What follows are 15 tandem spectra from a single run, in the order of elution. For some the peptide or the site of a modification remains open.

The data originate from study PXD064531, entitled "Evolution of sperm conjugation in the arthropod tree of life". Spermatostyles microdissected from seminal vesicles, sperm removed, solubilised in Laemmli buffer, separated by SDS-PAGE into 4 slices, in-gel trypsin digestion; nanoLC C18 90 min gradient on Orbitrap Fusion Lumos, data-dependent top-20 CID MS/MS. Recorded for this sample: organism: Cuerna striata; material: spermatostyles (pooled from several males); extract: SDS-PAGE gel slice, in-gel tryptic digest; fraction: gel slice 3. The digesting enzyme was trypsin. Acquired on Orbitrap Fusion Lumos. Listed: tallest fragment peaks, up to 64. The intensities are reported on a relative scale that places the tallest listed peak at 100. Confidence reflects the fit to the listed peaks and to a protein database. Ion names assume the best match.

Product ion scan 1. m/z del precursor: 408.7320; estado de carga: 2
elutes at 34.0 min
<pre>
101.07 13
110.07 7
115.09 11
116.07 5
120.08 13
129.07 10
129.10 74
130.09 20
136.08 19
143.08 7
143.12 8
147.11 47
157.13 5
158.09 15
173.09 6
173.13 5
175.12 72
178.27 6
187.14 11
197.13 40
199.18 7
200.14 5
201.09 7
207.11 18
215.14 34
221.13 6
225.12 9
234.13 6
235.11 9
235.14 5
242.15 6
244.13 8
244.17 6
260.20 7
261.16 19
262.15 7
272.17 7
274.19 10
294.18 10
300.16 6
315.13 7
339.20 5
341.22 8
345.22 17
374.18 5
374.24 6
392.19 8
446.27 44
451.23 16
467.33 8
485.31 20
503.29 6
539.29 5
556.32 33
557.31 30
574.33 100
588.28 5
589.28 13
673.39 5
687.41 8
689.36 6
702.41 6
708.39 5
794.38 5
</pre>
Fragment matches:
m/z 147.11: y1 +K
m/z 261.16: y2 +N
m/z 374.24: y3 +L
m/z 503.29: y4 +E
m/z 574.33: y5 +A
m/z 673.39: y6 +V
m/z 143.08: b2 +AA
m/z 242.15: b3 +V
m/z 129.10: y1-H2O
m/z 130.09: y1-NH3
m/z 244.13: y2-NH3
m/z 115.09: a2
m/z 300.16: VAE internal
Interpretation: AAVAELNK as its M+1 isotope
Estimated probability: 0.90
Formula: C35H62N10O12; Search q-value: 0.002; Neutral mass: 815.449 Da (M+1 peak)

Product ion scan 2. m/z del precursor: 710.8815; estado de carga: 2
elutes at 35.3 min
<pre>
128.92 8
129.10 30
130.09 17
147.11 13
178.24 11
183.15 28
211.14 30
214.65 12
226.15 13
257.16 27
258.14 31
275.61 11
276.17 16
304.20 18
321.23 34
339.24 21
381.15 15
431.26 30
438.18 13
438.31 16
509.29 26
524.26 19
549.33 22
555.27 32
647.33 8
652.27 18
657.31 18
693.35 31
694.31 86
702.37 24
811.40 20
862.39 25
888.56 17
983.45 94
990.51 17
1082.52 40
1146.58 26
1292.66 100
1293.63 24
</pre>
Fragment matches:
m/z 147.11: y1 +K
m/z 431.26: y4 +GVQ
m/z 811.40: y7 +HQN(deam)
m/z 983.45: y9 +GD
m/z 1082.52: y10 +V
m/z 1292.66: y12 +PL
m/z 226.15: b2 +KP
m/z 339.24: b3 +L
m/z 438.31: b4 +V
m/z 990.51: b9
m/z 524.26: b10++ +G
m/z 1146.58: b11 +V
m/z 129.10: y1-H2O
m/z 130.09: y1-NH3
m/z 257.16: y2-H2O
m/z 258.14: y2-NH3
m/z 657.31: y6-NH3
m/z 321.23: b3-H2O
m/z 702.37: precursor-NH3++
m/z 183.15: PL-CO internal
m/z 211.14: PL internal
m/z 381.15: DHQ internal
m/z 438.18: GDHQ internal
Interpretation: KPLVGDHQN(deam)GVQK
Estimated probability: 0.98
Formula: C61H101N19O20; Precursor error: +1.0 ppm; Neutral mass: 1419.748 Da

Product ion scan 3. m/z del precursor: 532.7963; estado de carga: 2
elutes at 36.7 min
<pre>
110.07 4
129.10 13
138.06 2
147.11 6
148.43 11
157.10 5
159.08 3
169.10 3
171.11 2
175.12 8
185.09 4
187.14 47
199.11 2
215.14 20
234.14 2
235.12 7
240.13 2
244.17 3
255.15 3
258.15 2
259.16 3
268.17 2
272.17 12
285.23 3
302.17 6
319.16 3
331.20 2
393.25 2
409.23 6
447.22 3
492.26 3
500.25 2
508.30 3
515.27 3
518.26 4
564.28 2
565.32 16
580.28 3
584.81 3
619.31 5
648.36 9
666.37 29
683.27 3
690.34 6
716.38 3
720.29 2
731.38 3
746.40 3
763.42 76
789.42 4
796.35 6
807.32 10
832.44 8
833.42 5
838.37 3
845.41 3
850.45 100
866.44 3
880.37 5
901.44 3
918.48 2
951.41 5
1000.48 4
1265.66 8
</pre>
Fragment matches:
m/z 175.12: y1 +R
m/z 272.17: y2 +P
m/z 409.23: y3 +H
m/z 508.30: y4 +V
m/z 565.32: y5 +G
m/z 666.37: y6 +T
m/z 763.42: y7 +P
m/z 850.45: y8 +S
m/z 215.14: b2 +TI
m/z 302.17: b3 +S
m/z 255.15: y2-NH3
m/z 648.36: y6-H2O
m/z 746.40: y7-NH3
m/z 832.44: y8-H2O
m/z 187.14: a2
m/z 129.10: GV-CO internal
m/z 157.10: GV internal
m/z 159.08: TG internal
m/z 171.11: PT-CO internal
m/z 185.09: SP internal
m/z 199.11: PT internal
m/z 235.12: HP internal
m/z 240.13: TGV-H2O internal
m/z 258.15: TGV internal
m/z 492.26: PTGVH internal
m/z 110.07: imm(H)
Interpretation: TISPTGVHPR
Estimated probability: 0.99
Formula: C46H77N15O14; Precursor error: +0.6 ppm; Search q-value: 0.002; Neutral mass: 1063.578 Da; Peptide ends: one end was not made by the enzyme

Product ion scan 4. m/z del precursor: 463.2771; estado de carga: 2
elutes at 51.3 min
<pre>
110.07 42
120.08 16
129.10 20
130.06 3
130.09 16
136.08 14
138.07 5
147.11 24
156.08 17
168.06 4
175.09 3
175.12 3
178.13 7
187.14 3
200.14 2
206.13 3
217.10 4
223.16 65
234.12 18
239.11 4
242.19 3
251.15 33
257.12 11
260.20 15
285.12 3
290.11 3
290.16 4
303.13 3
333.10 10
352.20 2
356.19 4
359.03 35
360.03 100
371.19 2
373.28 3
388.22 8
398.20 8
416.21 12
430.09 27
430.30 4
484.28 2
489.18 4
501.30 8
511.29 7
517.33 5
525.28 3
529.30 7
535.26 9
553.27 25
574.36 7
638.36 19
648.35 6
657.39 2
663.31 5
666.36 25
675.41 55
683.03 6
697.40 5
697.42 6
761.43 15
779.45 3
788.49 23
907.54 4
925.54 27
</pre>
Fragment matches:
m/z 147.11: y1 +K
m/z 260.20: y2 +L
m/z 373.28: y3 +L
m/z 430.30: y4 +G
m/z 517.33: y5 +S
m/z 574.36: y6 +G
m/z 675.41: y7 +T
m/z 788.49: y8 +I
m/z 251.15: b2 +HI
m/z 352.20: b3 +T
m/z 553.27: b6 +GSG
m/z 666.36: b7 +L
m/z 779.45: b8 +L
m/z 129.10: y1-H2O
m/z 130.09: y1-NH3
m/z 242.19: y2-H2O
m/z 657.39: y7-H2O
m/z 535.26: b6-H2O
m/z 648.35: b7-H2O
m/z 761.43: b8-H2O
m/z 223.16: a2
m/z 525.28: a6
m/z 638.36: a7
m/z 303.13: TGSG internal
m/z 110.07: imm(H)
Interpretation: HITGSGLLK
Estimated probability: 0.99
Formula: C41H72N12O12; Precursor error: +0.4 ppm; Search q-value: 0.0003; Neutral mass: 924.540 Da; Peptide ends: one end was not made by the enzyme

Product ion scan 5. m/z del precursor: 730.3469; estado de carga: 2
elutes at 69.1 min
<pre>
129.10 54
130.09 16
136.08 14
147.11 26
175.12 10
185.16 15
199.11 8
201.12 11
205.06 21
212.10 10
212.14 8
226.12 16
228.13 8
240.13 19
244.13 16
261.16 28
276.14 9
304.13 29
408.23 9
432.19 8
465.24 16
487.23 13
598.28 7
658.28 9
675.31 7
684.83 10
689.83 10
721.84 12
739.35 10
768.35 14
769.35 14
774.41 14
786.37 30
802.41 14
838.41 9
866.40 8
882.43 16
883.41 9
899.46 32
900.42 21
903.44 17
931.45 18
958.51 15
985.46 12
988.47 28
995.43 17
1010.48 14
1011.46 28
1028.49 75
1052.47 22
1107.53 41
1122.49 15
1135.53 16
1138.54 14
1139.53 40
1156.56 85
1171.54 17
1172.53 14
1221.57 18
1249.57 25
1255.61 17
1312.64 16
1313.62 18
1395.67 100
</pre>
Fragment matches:
m/z 147.11: y1 +K
m/z 261.16: y2 +N
m/z 408.23: y3 +F
m/z 465.24: y4 +G
m/z 786.37: y7 +AVE(na)
m/z 899.46: y8 +I
m/z 1028.49: y9 +E
m/z 1156.56: y10 +Q
m/z 1255.61: y11 +V
m/z 1312.64: y12 +G
m/z 205.06: b2 +M(ox)G
m/z 304.13: b3 +V
m/z 432.19: b4 +Q
m/z 995.43: b9
m/z 1052.47: b10 +G
m/z 129.10: y1-H2O
m/z 130.09: y1-NH3
m/z 244.13: y2-NH3
m/z 768.35: y7-H2O
m/z 769.35: y7-NH3
m/z 882.43: y8-NH3
m/z 1010.48: y9-H2O
m/z 1011.46: y9-NH3
m/z 1138.54: y10-H2O
m/z 1139.53: y10-NH3
m/z 240.13: b3-CH4SO
m/z 931.45: b9-CH4SO
m/z 988.47: b10-CH4SO
m/z 1135.53: b11-CH4SO
m/z 276.14: a3
m/z 721.84: precursor-NH3++
m/z 228.13: VQ internal
Interpretation: M(ox)GVQEIAVEGFNK with a sodium ion in place of a proton (+21.982 Da) (unlocalised)
Estimated probability: 0.90
Neutral mass: 1458.679 Da

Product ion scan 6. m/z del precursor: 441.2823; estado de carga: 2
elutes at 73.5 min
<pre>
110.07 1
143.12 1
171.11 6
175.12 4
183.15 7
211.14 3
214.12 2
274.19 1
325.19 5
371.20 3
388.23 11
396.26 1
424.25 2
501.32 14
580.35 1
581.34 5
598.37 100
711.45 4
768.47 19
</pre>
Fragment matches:
m/z 175.12: y1 +R
m/z 274.19: y2 +V
m/z 388.23: y3 +N
m/z 501.32: y4 +I
m/z 598.37: y5 +P
m/z 711.45: y6 +L
m/z 768.47: y7 +G
m/z 171.11: b2 +LG
m/z 371.20: y3-NH3
m/z 581.34: y5-NH3
m/z 143.12: a2
m/z 183.15: LP-CO internal
m/z 211.14: LP internal
m/z 214.12: NV internal
m/z 325.19: PIN internal
m/z 424.25: PINV internal
Interpretation: LGLPINVR
Estimated probability: 0.99
Formula: C40H72N12O10; Precursor error: +0.7 ppm; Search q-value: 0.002; Neutral mass: 880.550 Da; Peptide ends: one end was not made by the enzyme

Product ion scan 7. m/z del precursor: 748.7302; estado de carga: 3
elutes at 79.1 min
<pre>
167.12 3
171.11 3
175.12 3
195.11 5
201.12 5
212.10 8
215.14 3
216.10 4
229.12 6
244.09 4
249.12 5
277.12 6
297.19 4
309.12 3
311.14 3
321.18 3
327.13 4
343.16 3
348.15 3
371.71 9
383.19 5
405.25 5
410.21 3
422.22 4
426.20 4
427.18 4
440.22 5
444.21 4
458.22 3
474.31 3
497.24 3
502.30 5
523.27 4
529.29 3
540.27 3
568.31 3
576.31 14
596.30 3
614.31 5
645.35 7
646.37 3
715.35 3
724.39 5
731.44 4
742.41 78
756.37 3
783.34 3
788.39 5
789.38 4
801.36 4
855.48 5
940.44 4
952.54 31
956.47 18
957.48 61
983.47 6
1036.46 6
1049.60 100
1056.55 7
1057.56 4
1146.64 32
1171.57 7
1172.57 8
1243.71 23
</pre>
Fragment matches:
m/z 645.35: y6
m/z 742.41: y7 +P
m/z 371.71: y7++
m/z 855.48: y8 +L
m/z 952.54: y9 +P
m/z 1049.60: y10 +P
m/z 1146.64: y11 +P
m/z 1243.71: y12 +P
m/z 229.12: b2 +VE
m/z 343.16: b3 +N
m/z 444.21: b4 +T
m/z 801.36: b7 +LED
m/z 724.39: y7-H2O
m/z 426.20: b4-H2O
m/z 427.18: b4-NH3
m/z 540.27: b5-NH3
m/z 783.34: b7-H2O
m/z 983.47: b9-H2O
m/z 201.12: a2
m/z 167.12: PP-CO internal
m/z 195.11: PP internal
m/z 215.14: TL internal
m/z 216.10: NT internal
m/z 244.09: EN internal
m/z 405.25: PPPL internal
m/z 458.22: ENTL internal
m/z 497.24: PPSQS internal
m/z 502.30: PPPPL internal
Interpretation: VENTLEDVTPPPPLPPSQSVK
Estimated probability: 0.99
Formula: C100H162N24O34; Precursor error: +0.1 ppm; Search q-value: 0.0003; Neutral mass: 2243.169 Da

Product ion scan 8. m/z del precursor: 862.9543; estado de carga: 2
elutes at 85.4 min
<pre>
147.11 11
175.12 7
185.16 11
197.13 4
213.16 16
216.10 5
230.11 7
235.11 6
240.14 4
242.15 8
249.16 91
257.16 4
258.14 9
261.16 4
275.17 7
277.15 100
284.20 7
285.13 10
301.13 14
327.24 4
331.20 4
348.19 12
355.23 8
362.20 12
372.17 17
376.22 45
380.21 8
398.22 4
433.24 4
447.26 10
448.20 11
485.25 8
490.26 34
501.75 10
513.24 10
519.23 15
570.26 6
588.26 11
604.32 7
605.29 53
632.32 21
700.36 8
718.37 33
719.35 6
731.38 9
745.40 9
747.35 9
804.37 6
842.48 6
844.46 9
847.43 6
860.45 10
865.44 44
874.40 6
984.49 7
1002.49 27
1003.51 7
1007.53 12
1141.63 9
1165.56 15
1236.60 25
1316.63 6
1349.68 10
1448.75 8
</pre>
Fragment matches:
m/z 147.11: y1 +K
m/z 275.17: y2 +Q
m/z 362.20: y3 +S
m/z 433.24: y4 +A
m/z 490.26: y5 +G
m/z 605.29: y6 +N(deam)
m/z 718.37: y7 +L
m/z 865.44: y8 +F
m/z 1002.49: y9 +H
m/z 501.75: y9++
m/z 1165.56: y10 +Y
m/z 1236.60: y11 +A
m/z 1349.68: y12 +I
m/z 1448.75: y13 +V
m/z 277.15: b2 +YI
m/z 376.22: b3 +V
m/z 1007.53: b8
m/z 257.16: y2-H2O
m/z 258.14: y2-NH3
m/z 588.26: y6-NH3
m/z 700.36: y7-H2O
m/z 847.43: y8-H2O
m/z 984.49: y9-H2O
m/z 249.16: a2
m/z 185.16: IV-CO internal
m/z 213.16: IV internal
m/z 216.10: SQ internal
m/z 235.11: AY internal
m/z 261.16: FL internal
m/z 284.20: VIA internal
m/z 285.13: HF internal
m/z 301.13: YH internal
m/z 348.19: IAY internal
m/z 372.17: AYH internal
m/z 398.22: HFL internal
m/z 447.26: VIAY internal
m/z 448.20: YHF internal
m/z 485.25: IAYH internal
m/z 513.24: HFLN(deam) internal
m/z 519.23: AYHF internal
Interpretation: YIVIAYHFLN(deam)GASQK
Estimated probability: 0.99
Formula: C82H121N19O22; Precursor error: +0.4 ppm; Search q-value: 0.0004; Neutral mass: 1723.894 Da

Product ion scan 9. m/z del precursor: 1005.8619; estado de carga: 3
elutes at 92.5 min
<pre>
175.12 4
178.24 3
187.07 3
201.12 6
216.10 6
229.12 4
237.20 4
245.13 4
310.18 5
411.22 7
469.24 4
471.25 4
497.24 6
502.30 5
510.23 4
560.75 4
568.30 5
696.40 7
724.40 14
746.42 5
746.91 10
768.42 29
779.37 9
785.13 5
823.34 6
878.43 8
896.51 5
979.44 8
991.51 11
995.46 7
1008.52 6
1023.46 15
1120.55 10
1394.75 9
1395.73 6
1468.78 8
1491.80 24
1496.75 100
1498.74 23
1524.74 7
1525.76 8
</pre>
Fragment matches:
m/z 310.18: y2 +YK
m/z 411.22: y3 +T
m/z 768.42: y6 +PFL
m/z 896.51: y7 +K
m/z 1394.75: y12
m/z 1491.80: y13 +P
m/z 746.42: y13++
m/z 229.12: b2 +VE
m/z 823.34: b7
m/z 1023.46: b9 +VT
m/z 1524.74: b14
m/z 201.12: a2
m/z 995.46: a9
m/z 1496.75: a14
Interpretation: VENTLEDVTPPPPLPPSQSVKPFLTYK plus a sodium ion in place of a proton (+21.982 Da), site not determined
Estimated probability: 0.40
Neutral mass: 3014.564 Da

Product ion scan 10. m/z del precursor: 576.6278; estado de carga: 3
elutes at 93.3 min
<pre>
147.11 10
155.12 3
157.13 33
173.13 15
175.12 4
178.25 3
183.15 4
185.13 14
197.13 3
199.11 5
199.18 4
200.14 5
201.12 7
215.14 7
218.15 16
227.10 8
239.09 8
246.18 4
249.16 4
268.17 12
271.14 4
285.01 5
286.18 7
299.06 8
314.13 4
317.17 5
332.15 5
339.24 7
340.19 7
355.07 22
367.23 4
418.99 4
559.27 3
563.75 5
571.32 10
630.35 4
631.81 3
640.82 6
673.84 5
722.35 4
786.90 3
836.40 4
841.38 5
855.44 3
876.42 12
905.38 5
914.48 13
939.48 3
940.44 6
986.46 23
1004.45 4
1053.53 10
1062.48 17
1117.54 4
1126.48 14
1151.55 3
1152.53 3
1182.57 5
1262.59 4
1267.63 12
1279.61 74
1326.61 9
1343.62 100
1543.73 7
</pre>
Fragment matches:
m/z 147.11: y1 +K
m/z 218.15: y2 +A
m/z 905.38: y7
m/z 1004.45: y8 +V
m/z 1117.54: y9 +L
m/z 559.27: y9++
m/z 1343.62: y11 +PE
m/z 1543.73: y13 +TV
m/z 185.13: b2 +AL
m/z 286.18: b3 +T
m/z 200.14: y2-H2O
m/z 201.12: y2-NH3
m/z 841.38: y7-CH4SO
m/z 940.44: y8-CH4SO
m/z 1053.53: y9-CH4SO
m/z 1182.57: y10-CH4SO
m/z 1326.61: y11-NH3
m/z 268.17: b3-H2O
m/z 367.23: b4-H2O
m/z 157.13: a2
m/z 340.19: PEL internal
Interpretation: ALTVPELVQQM(ox)FDAK + a sodium ion in place of a proton (+21.982 Da) (site open)
Estimated probability: 0.90
Neutral mass: 1726.862 Da

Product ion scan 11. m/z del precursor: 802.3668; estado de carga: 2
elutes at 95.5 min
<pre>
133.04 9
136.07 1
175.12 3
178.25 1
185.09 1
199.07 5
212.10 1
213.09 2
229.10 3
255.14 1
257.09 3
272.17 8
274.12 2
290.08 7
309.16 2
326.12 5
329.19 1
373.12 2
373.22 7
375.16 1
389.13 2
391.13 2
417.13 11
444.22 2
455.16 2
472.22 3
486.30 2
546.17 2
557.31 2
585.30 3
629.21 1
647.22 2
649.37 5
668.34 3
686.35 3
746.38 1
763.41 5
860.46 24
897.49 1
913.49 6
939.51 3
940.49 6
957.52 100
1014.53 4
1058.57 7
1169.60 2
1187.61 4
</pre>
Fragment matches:
m/z 175.12: y1 +R
m/z 272.17: y2 +P
m/z 373.22: y3 +T
m/z 486.30: y4 +L
m/z 649.37: y5 +Y
m/z 763.41: y6 +N
m/z 860.46: y7 +P
m/z 957.52: y8 +P
m/z 1058.57: y9 +T
m/z 1187.61: y10 +E
m/z 257.09: b2 +C(pyrocam)L
m/z 417.13: b3 +C(cam)
m/z 546.17: b4 +E
m/z 647.22: b5 +T
m/z 255.14: y2-NH3
m/z 746.38: y6-NH3
m/z 939.51: y8-H2O
m/z 940.49: y8-NH3
m/z 1169.60: y10-H2O
m/z 585.30: y10-H2O++
m/z 629.21: b5-H2O
m/z 229.10: a2
m/z 389.13: a3
m/z 212.10: PN internal
m/z 274.12: LC(cam) internal
m/z 290.08: C(cam)E internal
m/z 309.16: PPN internal
m/z 373.12: C(cam)ET-H2O internal
m/z 375.16: PNY internal
m/z 391.13: C(cam)ET internal
m/z 472.22: PPNY internal
m/z 686.35: PPNYLT internal
m/z 136.07: imm(Y)
Interpretation: C(pyrocam)LC(cam)ETPPNYLTPR
Estimated probability: 0.75
Neutral mass: 1602.719 Da

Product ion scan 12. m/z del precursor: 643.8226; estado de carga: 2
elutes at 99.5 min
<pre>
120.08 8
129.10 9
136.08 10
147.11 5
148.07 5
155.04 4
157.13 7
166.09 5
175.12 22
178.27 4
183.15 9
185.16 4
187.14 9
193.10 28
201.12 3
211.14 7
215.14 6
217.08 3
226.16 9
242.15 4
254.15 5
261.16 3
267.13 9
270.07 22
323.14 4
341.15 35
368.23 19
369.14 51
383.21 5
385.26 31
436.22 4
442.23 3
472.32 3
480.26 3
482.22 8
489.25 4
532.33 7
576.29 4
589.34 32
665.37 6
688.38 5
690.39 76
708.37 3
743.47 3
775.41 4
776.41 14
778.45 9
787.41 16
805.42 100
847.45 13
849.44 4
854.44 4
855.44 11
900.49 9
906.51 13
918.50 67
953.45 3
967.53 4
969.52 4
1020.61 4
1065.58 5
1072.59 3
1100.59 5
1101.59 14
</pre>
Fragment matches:
m/z 175.12: y1 +R
m/z 385.26: y3 +PI
m/z 532.33: y4 +F
m/z 589.34: y5 +G
m/z 690.39: y6 +T
m/z 805.42: y7 +D
m/z 918.50: y8 +L
m/z 155.04: b2 +GN(-nh3)
m/z 270.07: b3 +D
m/z 369.14: b4 +V
m/z 482.22: b5 +L
m/z 368.23: y3-NH3
m/z 787.41: y7-H2O
m/z 900.49: y8-H2O
m/z 341.15: a4
m/z 183.15: PI-CO internal
m/z 211.14: PI internal
m/z 217.08: DT internal
m/z 120.08: imm(F)
Interpretation: GN(-nh3)DVLDTGFPIR
Estimated probability: 0.70
Neutral mass: 1285.631 Da

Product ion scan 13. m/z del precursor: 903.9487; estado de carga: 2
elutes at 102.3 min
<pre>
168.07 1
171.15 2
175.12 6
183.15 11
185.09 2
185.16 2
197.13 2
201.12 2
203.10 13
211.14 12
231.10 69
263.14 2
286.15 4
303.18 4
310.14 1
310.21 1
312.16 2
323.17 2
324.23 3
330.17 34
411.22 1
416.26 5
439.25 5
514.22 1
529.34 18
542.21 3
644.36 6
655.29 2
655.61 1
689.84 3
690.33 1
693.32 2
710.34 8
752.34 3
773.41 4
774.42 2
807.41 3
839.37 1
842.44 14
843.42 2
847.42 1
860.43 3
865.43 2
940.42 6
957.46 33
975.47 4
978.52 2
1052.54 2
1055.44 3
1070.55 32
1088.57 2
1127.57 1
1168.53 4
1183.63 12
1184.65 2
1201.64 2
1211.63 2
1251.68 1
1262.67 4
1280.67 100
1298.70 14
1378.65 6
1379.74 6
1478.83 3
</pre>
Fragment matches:
m/z 175.12: y1 +R
m/z 303.18: y2 +Q
m/z 416.26: y3 +I
m/z 529.34: y4 +L
m/z 644.36: y5 +D
m/z 773.41: y6 +E
m/z 940.42: y7 +S(ph)
m/z 1055.44: y8 +D
m/z 1168.53: y9 +I
m/z 1378.65: y11 +PL
m/z 689.84: y11++
m/z 231.10: b2 +TE
m/z 330.17: b3 +V
m/z 286.15: y2-NH3
m/z 842.44: y7-H3PO4
m/z 957.46: y8-H3PO4
m/z 1070.55: y9-H3PO4
m/z 1183.63: y10-H3PO4
m/z 1280.67: y11-H3PO4
m/z 1379.74: y12-H3PO4
m/z 1478.83: y13-H3PO4
m/z 312.16: b3-H2O
m/z 411.22: b4-H2O
m/z 203.10: a2
m/z 183.15: PL-CO internal
m/z 197.13: VP internal
m/z 211.14: PL internal
m/z 310.21: VPL internal
m/z 324.23: PLI internal
m/z 439.25: PLID internal
Interpretation: TEVVPLIDS(ph)EDLIQR
Estimated probability: 0.99
Formula: C75H128N19O30P; Precursor error: +0.9 ppm; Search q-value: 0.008; Neutral mass: 1805.883 Da

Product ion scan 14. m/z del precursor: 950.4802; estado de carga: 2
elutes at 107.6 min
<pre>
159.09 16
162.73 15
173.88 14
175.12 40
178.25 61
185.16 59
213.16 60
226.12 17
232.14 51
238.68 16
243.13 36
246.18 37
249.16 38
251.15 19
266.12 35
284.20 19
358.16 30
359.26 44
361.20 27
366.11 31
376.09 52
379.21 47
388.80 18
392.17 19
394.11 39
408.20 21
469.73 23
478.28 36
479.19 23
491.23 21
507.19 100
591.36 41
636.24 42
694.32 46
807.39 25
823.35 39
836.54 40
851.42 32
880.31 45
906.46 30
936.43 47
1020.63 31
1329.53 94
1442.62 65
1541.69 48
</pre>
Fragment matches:
m/z 246.18: y2 +VK
m/z 359.26: y3 +L
m/z 836.54: y7
m/z 394.11: b3 +C(pyrocam)SY
m/z 507.19: b4 +L
m/z 636.24: b5 +E
m/z 880.31: b7 +DE
m/z 1329.53: b11
m/z 1442.62: b12 +L
m/z 1541.69: b13 +V
m/z 376.09: b3-H2O
m/z 366.11: a3
m/z 358.16: LED internal
m/z 379.21: LHQ internal
m/z 478.28: HQLV internal
Interpretation: C(pyrocam)SYLEDEALHQLVLVK
Estimated probability: 0.70
Neutral mass: 1898.946 Da

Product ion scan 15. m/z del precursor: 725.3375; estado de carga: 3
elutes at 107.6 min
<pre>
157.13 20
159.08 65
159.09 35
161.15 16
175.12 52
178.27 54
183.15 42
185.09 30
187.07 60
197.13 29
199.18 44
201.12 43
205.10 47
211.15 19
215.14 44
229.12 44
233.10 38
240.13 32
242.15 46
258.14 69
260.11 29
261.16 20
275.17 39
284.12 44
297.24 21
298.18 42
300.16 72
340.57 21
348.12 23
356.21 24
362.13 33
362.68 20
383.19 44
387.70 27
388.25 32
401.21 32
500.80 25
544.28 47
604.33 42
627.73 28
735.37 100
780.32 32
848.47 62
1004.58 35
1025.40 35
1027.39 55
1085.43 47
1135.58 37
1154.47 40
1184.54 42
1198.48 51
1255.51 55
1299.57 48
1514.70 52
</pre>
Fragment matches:
m/z 275.17: y2 +QK
m/z 388.25: y3 +I
m/z 604.33: y5 +TD
m/z 735.37: y6 +M
m/z 848.47: y7 +I
m/z 1184.54: y10 +AD(na)Q
m/z 1299.57: y11 +D
m/z 187.07: b2 +DA
m/z 300.16: b3 +I
m/z 1198.48: b11
m/z 258.14: y2-NH3
m/z 383.19: b4-H2O
m/z 159.08: a2
m/z 348.12: MTD internal
Interpretation: DAITMETLDADQIMTDIQK + a sodium ion in place of a proton (+21.982 Da) (site open)
Estimated probability: 0.90
Neutral mass: 2172.991 Da